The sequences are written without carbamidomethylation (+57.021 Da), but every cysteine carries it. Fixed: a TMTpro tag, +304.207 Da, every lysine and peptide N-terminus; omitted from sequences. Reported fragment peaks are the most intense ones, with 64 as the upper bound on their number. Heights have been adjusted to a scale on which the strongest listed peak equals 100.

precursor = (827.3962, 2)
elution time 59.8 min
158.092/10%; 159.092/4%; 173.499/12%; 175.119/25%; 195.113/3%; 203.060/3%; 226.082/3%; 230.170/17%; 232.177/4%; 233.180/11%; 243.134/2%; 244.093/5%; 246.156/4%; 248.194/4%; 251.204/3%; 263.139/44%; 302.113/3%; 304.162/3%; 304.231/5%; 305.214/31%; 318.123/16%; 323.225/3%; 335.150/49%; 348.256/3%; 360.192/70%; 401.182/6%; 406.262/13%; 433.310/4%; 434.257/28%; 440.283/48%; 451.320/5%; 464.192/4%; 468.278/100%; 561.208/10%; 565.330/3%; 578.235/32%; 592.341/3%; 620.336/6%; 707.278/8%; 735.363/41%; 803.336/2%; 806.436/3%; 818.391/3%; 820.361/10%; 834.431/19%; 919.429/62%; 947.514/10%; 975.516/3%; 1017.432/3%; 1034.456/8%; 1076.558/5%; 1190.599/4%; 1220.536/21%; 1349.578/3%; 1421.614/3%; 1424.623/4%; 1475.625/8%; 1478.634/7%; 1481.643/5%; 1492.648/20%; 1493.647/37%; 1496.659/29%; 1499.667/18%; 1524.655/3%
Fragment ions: y1-NH3 at 158.09 | imm(W) at 159.09 | y1 at 175.12 | EN-H2O internal at 226.08 | LE internal at 243.13 | EN internal at 244.09 | WD internal at 302.11 | intact tag at 305.21 | y2-NH3 at 318.12 | y2 at 335.15 | WDV internal at 401.18 | a1 at 406.26 | b1 at 434.26 | y3 at 464.19 | y4-NH3 at 561.21 | y4 at 578.24 | a2 at 592.34 | b2 at 620.34 | y5 at 707.28 | b3 at 735.36 | y6-NH3 at 803.34 | a4 at 806.44 | precursor-H2O²⁺ at 818.39 | y6 at 820.36 | b4 at 834.43 | y7 at 919.43 | b5 at 947.51 | y8-NH3 at 1017.43 | y8 at 1034.46 | b6 at 1076.56 | b7 at 1190.60 | y9 at 1220.54
Assignment: EWDVLENECR
Reliability: very high, 99%
Elemental formula: C64[13C]7H109N17[15N]2O24S
Precursor error: -0.6 ppm
Intensity explained: 48%
Protein's organism: Rattus norvegicus
Neutral mass: 1652.778 Da

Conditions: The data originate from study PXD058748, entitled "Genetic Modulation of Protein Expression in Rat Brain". The sample derives from Rattus norvegicus. Sample conditions: material: whole brain. The sample was digested using trypsin. The peptide ions were fragmented by HCD; the mass spectrometer was Orbitrap Fusion.